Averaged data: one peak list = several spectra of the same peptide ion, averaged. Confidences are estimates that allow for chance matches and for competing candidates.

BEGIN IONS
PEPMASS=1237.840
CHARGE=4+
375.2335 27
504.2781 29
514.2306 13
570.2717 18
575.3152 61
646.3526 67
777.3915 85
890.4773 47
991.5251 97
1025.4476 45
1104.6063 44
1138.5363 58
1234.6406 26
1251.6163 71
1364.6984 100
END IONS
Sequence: DGVHTAGAMNALLLPSGN[+0.9840]TFIADTYVN[+0.9840]DEPDAEELAEITLMAAETVR [90%]
Chemical formula: C213H335N53O78S2
Bond coverage: 12 of 46
Protein: NADP-dependent malic enzyme (maeB, P76558)
Organism: Escherichia coli
Order taken from the database: D1-A11, P15-E37, T45-R47
Fragment assignments: 375.2335 (y3) | 504.2781 (y4) | 575.3152 (y5) | 646.3526 (y6) | 777.3915 (y7) | 890.4773 (y8) | 991.5251 (y9) | 1025.4476 (b11) | 1104.6063 (y10) | 1138.5363 (b12) | 1251.6163 (b13) | 1364.6984 (b14)

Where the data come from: Species sampled: Escherichia coli. Fragmentation was done with HCD.